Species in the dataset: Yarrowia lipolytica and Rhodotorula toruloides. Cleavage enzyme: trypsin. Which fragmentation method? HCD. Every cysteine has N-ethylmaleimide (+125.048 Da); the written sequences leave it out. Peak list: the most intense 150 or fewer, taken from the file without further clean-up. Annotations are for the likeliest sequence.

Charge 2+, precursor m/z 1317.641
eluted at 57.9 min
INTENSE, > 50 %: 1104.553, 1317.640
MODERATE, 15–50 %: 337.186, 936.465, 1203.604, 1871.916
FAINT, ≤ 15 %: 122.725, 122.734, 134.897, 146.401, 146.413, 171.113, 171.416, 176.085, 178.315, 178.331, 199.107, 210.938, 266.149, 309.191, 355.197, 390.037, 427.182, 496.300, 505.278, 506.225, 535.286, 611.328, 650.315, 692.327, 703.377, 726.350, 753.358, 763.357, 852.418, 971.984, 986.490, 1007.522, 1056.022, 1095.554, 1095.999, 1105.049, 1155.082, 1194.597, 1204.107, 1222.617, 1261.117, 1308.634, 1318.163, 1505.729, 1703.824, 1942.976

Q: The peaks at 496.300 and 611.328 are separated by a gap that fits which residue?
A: Spacing 115.028 -> aspartate (D), residue mass 115.027.

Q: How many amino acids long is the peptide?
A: The peptide has 26 residues.

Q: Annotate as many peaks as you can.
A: 496.300 is y4 | 611.328 is y5 +D | 726.350 is y6 +D | 1007.522 is y9 +PAL | 1222.617 is y11 +SQ | 1505.729 is y14 +PAD | 753.358 is y14²⁺ | 1703.824 is y16 +PT | 852.418 is y16²⁺ | 1871.916 is y18 +PA | 936.465 is y18²⁺ | 1942.976 is y19 +A | 971.984 is y19²⁺ | 1056.022 is y21²⁺ +PA | 1104.553 is y22²⁺ +P | 1155.082 is y23²⁺ +T | 1203.604 is y24²⁺ +P | 1261.117 is y25²⁺ +D | 427.182 is b4 | 692.327 is b7 +PPA | 763.357 is b8 +A | 1095.554 is y22-H2O²⁺ | 1194.597 is y24-H2O²⁺ | 506.225 is b5-H2O | 1308.634 is p-H2O²⁺ | 1317.640 is p²⁺ | 171.113 is int(PT-CO) | 199.107 is int(PT) | 266.149 is int(PPA) | 337.186 is int(PPAA) | 505.278 is int(PPAAPA) | 535.286 is int(PTPPAA) | 1105.049 is y22²⁺+i | 1204.107 is y24²⁺+i

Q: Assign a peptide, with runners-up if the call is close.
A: {"(+42.01)-ADPTPPAAPAPTPADSQPALDDHLAR": 0.99}